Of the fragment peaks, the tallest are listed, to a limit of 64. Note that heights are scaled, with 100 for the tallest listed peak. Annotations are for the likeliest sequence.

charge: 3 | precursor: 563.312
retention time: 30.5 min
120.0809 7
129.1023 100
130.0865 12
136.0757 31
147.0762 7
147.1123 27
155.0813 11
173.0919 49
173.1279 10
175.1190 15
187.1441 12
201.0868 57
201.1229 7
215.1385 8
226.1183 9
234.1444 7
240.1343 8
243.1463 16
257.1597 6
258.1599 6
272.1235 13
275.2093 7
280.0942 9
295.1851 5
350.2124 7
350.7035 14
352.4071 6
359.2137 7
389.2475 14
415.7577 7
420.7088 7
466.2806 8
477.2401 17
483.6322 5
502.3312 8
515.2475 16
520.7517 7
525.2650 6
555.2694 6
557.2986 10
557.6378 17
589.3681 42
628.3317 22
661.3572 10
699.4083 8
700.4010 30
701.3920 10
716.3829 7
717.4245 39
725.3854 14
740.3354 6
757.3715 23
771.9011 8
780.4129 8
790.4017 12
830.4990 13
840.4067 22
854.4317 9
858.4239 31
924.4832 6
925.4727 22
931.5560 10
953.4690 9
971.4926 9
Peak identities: 147.1123: y1, 275.2093: y2, 389.2475: y3, 502.3312: y4, 589.3681: y5, 295.1851: y5++, 717.4245: y6, 359.2137: y6++, 830.4990: y7, 415.7577: y7++, 931.5560: y8, 466.2806: y8++, 716.3829: y12++, 780.4129: y13++, 257.1597: b2, 515.2475: b4, 628.3317: b5, 757.3715: b6, 858.4239: b7, 971.4926: b8, 129.1023: y1-H2O, 130.0865: y1-NH3, 699.4083: y6-H2O, 700.4010: y6-NH3, 350.2124: y6-H2O++, 350.7035: y6-NH3++, 771.9011: y13-NH3++, 240.1343: b2-NH3, 120.0809: b2-H2O++, 740.3354: b6-NH3, 840.4067: b7-H2O, 420.7088: b7-H2O++, 557.2986: precursor-H2O+++, 557.6378: precursor-NH3+++, 173.1279: int. SI-CO, 187.1441: int. TL-CO, 201.1229: int. SI, 215.1385: int. TL, 243.1463: int. NK
Putative IDs:
  KQEELETLQSINKK (99%)
Modifications: none | Theoretical neutral mass: 1686.9152 Da | Intensity explained: 64% | Bond coverage: 12 of 13 | Protein: Calcium-binding and coiled-coil domain-containing protein 2 (CALCOCO2, Q13137) | Location: 180-193 | Organism: Homo sapiens | Precursor neutral mass: 1686.914 Da

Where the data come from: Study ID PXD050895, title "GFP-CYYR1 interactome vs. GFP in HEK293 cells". The sample originates from Homo sapiens. Sample conditions: strain: HEK293; material: cell lysate; extract: GFP-Trap affinity pull-down. Digestion protease: trypsin. Acquisition: HCD on Q Exactive HF-X.